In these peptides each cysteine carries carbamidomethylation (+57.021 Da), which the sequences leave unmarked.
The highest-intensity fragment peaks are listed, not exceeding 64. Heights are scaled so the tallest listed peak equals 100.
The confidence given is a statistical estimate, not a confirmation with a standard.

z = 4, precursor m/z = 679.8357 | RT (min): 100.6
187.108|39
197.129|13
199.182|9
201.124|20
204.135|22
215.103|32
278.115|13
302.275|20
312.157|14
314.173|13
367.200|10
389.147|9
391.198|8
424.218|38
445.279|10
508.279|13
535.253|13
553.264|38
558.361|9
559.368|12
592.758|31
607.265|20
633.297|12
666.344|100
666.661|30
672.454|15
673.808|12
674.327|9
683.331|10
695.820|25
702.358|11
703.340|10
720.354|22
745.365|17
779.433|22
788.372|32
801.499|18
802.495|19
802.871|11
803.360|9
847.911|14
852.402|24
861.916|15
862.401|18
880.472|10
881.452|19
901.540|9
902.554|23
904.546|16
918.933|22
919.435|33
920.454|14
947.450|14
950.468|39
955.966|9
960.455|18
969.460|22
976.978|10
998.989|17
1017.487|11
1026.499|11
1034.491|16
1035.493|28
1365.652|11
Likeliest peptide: unidentified
Precursor neutral mass: 2715.314 Da

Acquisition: The sample derives from Ectocarpus siliculosus. Sample details: strain: Ec32; material: histones from isolated nuclei; extract: acid-extracted histones, SDS-PAGE gel band, protease digest. Proteolysis was carried out with trypsin. Data were collected with HCD fragmentation on Q Exactive HF-X.